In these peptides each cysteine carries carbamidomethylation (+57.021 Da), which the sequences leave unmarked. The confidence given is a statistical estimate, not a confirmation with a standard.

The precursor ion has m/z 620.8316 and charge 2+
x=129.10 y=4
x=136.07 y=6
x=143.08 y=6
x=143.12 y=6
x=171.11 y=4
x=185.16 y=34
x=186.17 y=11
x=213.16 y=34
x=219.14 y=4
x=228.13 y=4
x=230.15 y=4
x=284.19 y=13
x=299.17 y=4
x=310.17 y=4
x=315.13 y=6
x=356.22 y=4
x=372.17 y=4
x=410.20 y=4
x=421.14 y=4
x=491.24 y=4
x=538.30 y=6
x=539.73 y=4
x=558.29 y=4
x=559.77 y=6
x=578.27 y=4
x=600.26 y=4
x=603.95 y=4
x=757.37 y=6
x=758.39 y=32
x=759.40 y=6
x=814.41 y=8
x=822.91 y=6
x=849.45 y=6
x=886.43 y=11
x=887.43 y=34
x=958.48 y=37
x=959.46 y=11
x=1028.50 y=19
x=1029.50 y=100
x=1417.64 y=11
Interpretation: LVAAEGYGGLYK [90%]
Chemical formula: C58H89N13O17
Monoisotopic mass: 1239.6499 Da
Precursor error: -1.0 ppm
Matched intensity: 28%
Bonds covered: 5 of 11
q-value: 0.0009
Precursor neutral mass: 1239.649 Da
Ions assigned: 185.16 (a2), 213.16 (b2), 1028.50 (y10), 284.19 (b3), 886.43 (y8), 136.07 (imm(Y)), 757.37 (y7), 129.10 (y1-H2O), 228.13 (internal GGL), 310.17 (y2)

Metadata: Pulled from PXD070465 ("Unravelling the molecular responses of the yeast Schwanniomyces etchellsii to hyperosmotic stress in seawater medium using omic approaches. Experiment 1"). Cells lysed, protein cleaned on 1D SDS-PAGE gel, trypsin digestion; nanoLC C18, 45 min gradient, TripleTOF 6600plus in SWATH mode, spectral library from gel slices. The proteins had been digested by trypsin. Spectra were acquired on TripleTOF 6600+.